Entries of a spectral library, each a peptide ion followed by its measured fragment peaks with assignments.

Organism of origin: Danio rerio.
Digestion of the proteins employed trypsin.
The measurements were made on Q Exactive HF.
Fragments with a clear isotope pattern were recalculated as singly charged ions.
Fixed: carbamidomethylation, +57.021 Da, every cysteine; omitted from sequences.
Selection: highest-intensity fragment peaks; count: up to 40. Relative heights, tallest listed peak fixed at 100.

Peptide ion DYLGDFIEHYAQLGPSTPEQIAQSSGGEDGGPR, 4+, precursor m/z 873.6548
m=251.103 i=44 (a2)
m=263.139 i=30
m=279.098 i=34 (b2)
m=355.161 i=40 (int(PEQ))
m=375.201 i=32
m=386.216 i=28 (y4)
m=429.248 i=46
m=471.267 i=23
m=473.285 i=39
m=501.237 i=34 (y5)
m=586.365 i=25
m=687.308 i=27 (y7)
m=744.331 i=73 (y8)
m=750.434 i=30
m=768.431 i=39
m=821.475 i=19
m=831.356 i=66 (y9)
m=918.391 i=94 (y10)
m=935.433 i=23 (y19²⁺)
m=950.510 i=52
m=980.513 i=73
m=1046.456 i=55 (y11)
m=1097.582 i=100
m=1117.488 i=40 (y12)
m=1174.551 i=26
m=1230.565 i=20 (y13)
m=1244.610 i=54
m=1303.725 i=19
m=1316.652 i=36
m=1324.603 i=35 (b11)
m=1431.684 i=42 (b27²⁺)
m=1452.631 i=33 (b12)
m=1565.723 i=42 (b13)
m=1584.731 i=22 (y16)
m=1622.731 i=25 (b14)
m=1681.831 i=23
m=1727.842 i=24
m=1792.895 i=31
m=2621.240 i=22
m=3177.489 i=36
Est. probability: 99%

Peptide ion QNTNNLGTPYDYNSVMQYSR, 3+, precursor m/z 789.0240
m=175.119 i=20 (y1)
m=201.124 i=9
m=233.129 i=15
m=244.165 i=10
m=262.151 i=11 (y2)
m=267.108 i=15
m=376.151 i=42 (int(PYD))
m=425.213 i=9 (y3)
m=553.273 i=26 (y4)
m=555.218 i=11 (b5-NH3)
m=621.332 i=9
m=653.254 i=10 (int(PYDYN))
m=668.304 i=27 (b6-NH3)
m=684.315 i=84 (y5)
m=753.340 i=12
m=781.346 i=10
m=783.380 i=44 (y6)
m=808.351 i=21
m=825.390 i=14 (b8-H2O)
m=826.372 i=21 (b8-NH3)
m=870.417 i=48 (y7)
m=892.501 i=9
m=911.409 i=10
m=912.387 i=8
m=956.512 i=21
m=984.454 i=57 (y8)
m=1048.483 i=15
m=1084.553 i=13
m=1089.510 i=9
m=1138.553 i=10
m=1147.530 i=38
m=1235.605 i=53
m=1245.536 i=10
m=1262.546 i=41 (y10)
m=1310.733 i=9
m=1333.702 i=11
m=1522.650 i=18 (y12)
m=1524.664 i=9
m=1575.850 i=100
m=1784.960 i=13
Est. probability: 99%